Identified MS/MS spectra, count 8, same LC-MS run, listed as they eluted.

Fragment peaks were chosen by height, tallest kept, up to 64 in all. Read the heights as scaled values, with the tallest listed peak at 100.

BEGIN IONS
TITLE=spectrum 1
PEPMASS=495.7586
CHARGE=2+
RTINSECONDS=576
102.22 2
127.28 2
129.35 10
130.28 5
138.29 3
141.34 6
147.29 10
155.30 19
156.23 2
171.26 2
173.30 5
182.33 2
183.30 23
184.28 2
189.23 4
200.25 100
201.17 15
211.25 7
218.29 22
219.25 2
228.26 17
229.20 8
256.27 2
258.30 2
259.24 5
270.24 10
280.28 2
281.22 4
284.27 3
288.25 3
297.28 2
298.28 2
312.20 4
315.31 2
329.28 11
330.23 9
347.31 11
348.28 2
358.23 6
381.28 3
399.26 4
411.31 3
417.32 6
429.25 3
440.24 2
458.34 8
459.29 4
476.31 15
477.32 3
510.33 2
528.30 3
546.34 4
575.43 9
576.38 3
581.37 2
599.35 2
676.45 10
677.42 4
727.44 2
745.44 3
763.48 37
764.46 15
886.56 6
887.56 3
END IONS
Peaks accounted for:
- y1, 147.29
- y2, 218.29
- y3, 347.31
- y4, 476.31
- y5, 575.43
- y5^2, 288.25
- y6, 676.45
- y7, 763.48
- b2, 228.26
- b3, 315.31
- y3-H2O, 329.28
- y4-H2O, 458.34
- b2-NH3, 211.25
- b3-H2O, 297.28
- b4-NH3, 399.26
- a2, 200.25
- y4+i, 477.32
- y5+i, 576.38
- y6+i, 677.42
- y7+i, 764.46
First choice: NLSTVEEAK
Probability correct: 0.99
Intensity explained: 59%
Source protein: Protein disulfide-isomerase (LOC551435, A0A7M7SQD3)

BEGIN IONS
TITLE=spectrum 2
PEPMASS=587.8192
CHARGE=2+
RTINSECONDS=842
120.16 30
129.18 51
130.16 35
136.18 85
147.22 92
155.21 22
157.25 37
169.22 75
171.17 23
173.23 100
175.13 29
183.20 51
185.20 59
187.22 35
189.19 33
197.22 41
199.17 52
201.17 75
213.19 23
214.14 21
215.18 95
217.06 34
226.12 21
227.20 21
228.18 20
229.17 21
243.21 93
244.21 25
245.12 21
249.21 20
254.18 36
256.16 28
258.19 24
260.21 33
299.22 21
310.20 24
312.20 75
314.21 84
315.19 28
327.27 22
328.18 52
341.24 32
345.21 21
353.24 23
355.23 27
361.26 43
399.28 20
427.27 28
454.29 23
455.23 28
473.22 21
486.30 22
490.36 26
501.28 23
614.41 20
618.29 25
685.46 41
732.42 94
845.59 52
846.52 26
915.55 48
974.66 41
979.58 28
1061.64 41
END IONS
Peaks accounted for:
- y1, 147.22
- y2, 260.21
- y3, 361.26
- y4, 490.36
- y5, 618.29
- y6, 732.42
- y7, 845.59
- y8, 974.66
- y9, 1061.64
- b2, 201.17
- b6, 685.46
- b8, 915.55
- y1-H2O, 129.18
- b2-H2O, 183.20
- b3-H2O, 312.20
- a2, 173.23
- y7+i, 846.52
First choice: LSEINQETIK
Probability correct: 0.99
Intensity explained: 36%
Source protein: Borealin isoform X1 (724643, A0A7M7IL90)

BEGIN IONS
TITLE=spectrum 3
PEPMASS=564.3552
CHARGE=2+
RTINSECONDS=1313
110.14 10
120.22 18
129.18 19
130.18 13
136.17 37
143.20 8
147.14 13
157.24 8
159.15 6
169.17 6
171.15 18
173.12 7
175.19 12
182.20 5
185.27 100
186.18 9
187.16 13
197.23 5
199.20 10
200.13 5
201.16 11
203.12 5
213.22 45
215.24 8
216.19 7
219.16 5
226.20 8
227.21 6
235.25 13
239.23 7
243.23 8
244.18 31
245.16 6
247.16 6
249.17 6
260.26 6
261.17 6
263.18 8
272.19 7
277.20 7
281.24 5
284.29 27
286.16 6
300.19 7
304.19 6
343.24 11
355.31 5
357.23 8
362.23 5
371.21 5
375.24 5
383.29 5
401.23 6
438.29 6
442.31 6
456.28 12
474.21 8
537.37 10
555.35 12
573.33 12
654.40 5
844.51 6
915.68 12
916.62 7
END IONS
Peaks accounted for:
- y1, 147.14
- y2, 244.18
- y3, 343.24
- y4, 442.31
- y8, 844.51
- y9, 915.68
- b2, 213.22
- b3, 284.29
- y1-H2O, 129.18
- y2-H2O, 226.20
- a2, 185.27
- a4, 357.23
- precursor-H2O^2, 555.35
- y9+i, 916.62
First choice: IVATTTVVVPK
Probability correct: 0.99
Intensity explained: 42%
Source protein: Rac GTPase-activating protein 1 (LOC410144, A0A7M7TF50)

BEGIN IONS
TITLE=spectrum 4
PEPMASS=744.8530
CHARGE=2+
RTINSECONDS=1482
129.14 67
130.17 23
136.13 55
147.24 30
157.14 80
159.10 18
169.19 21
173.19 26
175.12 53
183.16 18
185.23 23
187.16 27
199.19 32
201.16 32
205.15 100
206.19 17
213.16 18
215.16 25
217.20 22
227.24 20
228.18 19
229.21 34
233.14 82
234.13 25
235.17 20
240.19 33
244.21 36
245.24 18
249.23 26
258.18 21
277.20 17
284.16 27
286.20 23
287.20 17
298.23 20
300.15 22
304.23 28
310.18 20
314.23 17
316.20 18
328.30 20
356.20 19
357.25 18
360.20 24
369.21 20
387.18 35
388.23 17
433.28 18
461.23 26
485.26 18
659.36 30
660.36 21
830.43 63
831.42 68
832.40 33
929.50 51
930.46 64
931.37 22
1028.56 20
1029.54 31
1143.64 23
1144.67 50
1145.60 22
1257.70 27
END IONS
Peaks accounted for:
- y1, 175.12
- y2, 304.23
- y3, 433.28
- y6^2, 387.18
- y7, 830.43
- y8, 929.50
- y9, 1028.56
- y10, 1143.64
- b2, 233.14
- b4, 461.23
- y1-H2O, 157.14
- y2-H2O, 286.20
- b2-H2O, 215.16
- b3-H2O, 328.30
- a2, 205.15
- y5 or b6, 659.36
First choice: TMIDVVGNPEEER
Probability correct: 0.99
Intensity explained: 34%
Source protein: Brahma-associated protein of 60 kDa isoform X1 (552582, A0A7M7H309)

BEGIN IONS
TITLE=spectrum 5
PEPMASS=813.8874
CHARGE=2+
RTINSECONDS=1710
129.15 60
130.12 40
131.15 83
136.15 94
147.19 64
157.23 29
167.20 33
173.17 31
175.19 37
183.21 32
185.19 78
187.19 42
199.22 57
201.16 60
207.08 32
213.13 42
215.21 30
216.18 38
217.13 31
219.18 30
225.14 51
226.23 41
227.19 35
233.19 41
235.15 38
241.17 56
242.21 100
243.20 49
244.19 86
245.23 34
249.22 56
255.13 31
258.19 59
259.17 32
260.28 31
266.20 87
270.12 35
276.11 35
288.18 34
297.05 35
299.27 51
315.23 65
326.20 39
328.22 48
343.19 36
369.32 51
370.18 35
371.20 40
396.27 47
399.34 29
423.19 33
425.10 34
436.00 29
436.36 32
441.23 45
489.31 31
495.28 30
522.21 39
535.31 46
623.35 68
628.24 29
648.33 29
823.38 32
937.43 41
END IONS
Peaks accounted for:
- y1, 147.19
- y2, 276.11
- y4, 522.21
- y5, 623.35
- y7, 823.38
- y8, 937.43
- b2, 242.21
- b3, 371.20
- y1-H2O, 129.15
- a3, 343.19
- Y immonium, 136.15
First choice: IQEGVYNSITDMEK
Probability correct: 0.99
Intensity explained: 21%
Source protein: Protein polybromo-1 isoform X1 (LOC552677, A0A7M7M1F8)

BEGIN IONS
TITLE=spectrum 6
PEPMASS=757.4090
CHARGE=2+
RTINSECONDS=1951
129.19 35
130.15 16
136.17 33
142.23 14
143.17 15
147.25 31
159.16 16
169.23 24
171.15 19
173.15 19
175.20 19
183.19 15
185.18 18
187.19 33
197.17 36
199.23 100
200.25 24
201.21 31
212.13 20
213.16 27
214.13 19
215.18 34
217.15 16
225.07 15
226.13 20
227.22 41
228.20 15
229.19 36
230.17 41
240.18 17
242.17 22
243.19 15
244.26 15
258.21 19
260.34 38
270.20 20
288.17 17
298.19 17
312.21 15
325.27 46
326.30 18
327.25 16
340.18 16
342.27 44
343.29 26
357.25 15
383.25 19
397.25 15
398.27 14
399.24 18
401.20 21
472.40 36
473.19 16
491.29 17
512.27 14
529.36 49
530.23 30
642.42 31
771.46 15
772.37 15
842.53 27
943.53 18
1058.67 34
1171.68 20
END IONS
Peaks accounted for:
- y1, 147.25
- y2, 260.34
- y4, 472.40
- y5, 529.36
- y6, 642.42
- y7, 771.46
- y8, 842.53
- y9, 943.53
- y10, 1058.67
- y11, 1171.68
- b2, 215.18
- b3, 343.29
- y1-H2O, 129.19
- b2-H2O, 197.17
- b3-H2O, 325.27
- a2, 187.19
First choice: ITQLDTAELGPDLK
Probability correct: 0.99
Intensity explained: 33%
Source protein: Spectrin beta chain, non-erythrocytic 5 isoform X1 (LOC413332, A0A7M7GKC3)

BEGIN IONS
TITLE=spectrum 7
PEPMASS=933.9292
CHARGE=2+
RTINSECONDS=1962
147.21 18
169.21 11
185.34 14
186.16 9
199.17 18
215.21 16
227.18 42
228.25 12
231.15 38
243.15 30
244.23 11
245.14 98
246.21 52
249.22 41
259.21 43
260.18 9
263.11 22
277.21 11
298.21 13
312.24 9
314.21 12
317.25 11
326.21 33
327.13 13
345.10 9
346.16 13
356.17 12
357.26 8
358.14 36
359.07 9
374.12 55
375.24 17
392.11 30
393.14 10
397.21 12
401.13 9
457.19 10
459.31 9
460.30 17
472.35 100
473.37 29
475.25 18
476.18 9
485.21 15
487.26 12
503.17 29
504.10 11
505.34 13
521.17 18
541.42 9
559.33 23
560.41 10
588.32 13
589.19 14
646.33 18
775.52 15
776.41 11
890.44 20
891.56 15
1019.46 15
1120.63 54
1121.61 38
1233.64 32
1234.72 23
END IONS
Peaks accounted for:
- y1, 147.21
- y2, 246.21
- y3, 375.24
- y4, 472.35
- y5, 559.33
- y6, 646.33
- y7, 775.52
- y8, 890.44
- y9, 1019.46
- y10, 1120.63
- y11, 1233.64
- b2, 277.21
- b3, 392.11
- b4, 521.17
- b2-H2O, 259.21
- b3-H2O, 374.12
- b4-H2O, 503.17
- a2, 249.22
- b3+i, 393.14
- y4+i, 473.37
- b4-H2O+i, 504.10
- y5+i, 560.41
- y10+i, 1121.61
- y11+i, 1234.72
First choice: EFDELLTEDESSPEVK
Probability correct: 0.99
Intensity explained: 50%
Source protein: Uncharacterized abhydrolase domain-containing protein DDB_G0269086 (725761, A0A7M7ILY7)

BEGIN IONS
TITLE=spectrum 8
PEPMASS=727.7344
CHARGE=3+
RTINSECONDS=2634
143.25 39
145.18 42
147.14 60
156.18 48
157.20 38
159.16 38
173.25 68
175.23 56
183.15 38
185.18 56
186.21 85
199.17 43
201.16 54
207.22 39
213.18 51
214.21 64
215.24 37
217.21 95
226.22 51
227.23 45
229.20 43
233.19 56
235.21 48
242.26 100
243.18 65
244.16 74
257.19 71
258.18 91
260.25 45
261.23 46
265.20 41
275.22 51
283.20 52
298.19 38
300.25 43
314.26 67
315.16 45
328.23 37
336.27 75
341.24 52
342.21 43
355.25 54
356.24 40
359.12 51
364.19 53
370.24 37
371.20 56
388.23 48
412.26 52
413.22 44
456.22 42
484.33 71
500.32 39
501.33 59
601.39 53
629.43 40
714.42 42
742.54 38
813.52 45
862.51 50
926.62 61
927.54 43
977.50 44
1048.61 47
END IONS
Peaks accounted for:
- y1, 147.14
- y2, 275.22
- y3, 388.23
- y4, 501.33
- y5, 629.43
- y6, 742.54
- b2, 143.25
- b3, 258.18
First choice: AADQDLLNKQQDVIQLLQK
Probability correct: 0.90
Intensity explained: 13%
Source protein: Hexamerin 110 (Hex110, A0A7M6UMR7)

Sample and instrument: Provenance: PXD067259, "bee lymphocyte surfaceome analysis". Sample origin: Apis mellifera. Sample conditions: material: hemocytes; extract: cell-surface tryptic shaving peptides. The peptides result from digestion with trypsin. Instrument: Orbitrap Exploris 240, HCD. MS2 resolution: low (0.5 m/z tolerance).